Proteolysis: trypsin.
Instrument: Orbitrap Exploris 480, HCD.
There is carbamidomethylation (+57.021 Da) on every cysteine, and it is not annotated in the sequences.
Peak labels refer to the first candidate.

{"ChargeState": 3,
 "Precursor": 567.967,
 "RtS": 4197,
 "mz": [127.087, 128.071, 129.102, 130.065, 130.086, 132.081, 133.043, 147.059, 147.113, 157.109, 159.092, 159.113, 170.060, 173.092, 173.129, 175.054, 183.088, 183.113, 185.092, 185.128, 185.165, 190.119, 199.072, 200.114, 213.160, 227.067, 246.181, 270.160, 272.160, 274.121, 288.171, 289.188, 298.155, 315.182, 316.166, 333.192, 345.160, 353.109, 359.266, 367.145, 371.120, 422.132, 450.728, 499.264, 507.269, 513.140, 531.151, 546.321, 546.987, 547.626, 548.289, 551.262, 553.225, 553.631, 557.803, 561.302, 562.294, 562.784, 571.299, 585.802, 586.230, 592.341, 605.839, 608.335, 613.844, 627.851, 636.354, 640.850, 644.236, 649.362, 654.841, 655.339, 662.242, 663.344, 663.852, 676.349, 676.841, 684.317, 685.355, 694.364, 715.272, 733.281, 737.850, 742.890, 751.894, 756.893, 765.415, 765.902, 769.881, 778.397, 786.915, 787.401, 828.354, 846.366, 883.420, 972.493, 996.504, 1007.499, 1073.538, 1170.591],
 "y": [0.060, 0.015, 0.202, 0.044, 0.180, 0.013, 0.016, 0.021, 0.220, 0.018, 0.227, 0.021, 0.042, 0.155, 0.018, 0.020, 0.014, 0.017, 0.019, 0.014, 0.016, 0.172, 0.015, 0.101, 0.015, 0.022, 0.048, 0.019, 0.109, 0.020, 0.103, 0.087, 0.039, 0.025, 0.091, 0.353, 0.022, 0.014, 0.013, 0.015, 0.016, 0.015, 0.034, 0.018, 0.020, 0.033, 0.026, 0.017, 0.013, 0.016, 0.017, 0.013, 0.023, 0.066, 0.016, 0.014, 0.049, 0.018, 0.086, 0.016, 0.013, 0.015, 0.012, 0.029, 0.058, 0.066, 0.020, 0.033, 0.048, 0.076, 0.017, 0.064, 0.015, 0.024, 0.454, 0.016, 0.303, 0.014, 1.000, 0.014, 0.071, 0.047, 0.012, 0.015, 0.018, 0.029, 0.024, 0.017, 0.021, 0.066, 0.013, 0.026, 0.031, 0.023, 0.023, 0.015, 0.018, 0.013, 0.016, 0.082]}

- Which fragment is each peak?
  - y1, 147.113
- y2, 333.192
- y4, 561.302
- y12++, 751.894
- b1, 200.114
- b4, 499.264
- b7++, 450.728
- b8++, 507.269
- b9++, 571.299
- b11++, 685.355
- b12++, 778.397
- y1-H2O, 129.102
- y1-NH3, 130.086
- y2-H2O, 315.182
- y2-NH3, 316.166
- y11-H2O++, 694.364
- y12-H2O++, 742.890
- b7-NH3, 883.420
- b8-NH3, 996.504
- b9-NH3++, 562.784
- b11-H2O++, 676.349
- b11-NH3++, 676.841
- b12-NH3++, 769.881
- prec-NH3+++, 562.294
- W immonium, 159.092

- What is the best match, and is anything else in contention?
  1. [Carbamyl]-RPTTMNRIQIDWK, highly likely

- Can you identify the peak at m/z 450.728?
  The peak at m/z 450.728 is the ion b7++, which here means the first 7 residues (RPTTMNR), charge 2+.

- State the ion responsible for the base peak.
  Assignment for m/z 685.355: b11++, i.e. the first 11 residues (RPTTMNRIQID), charge 2+.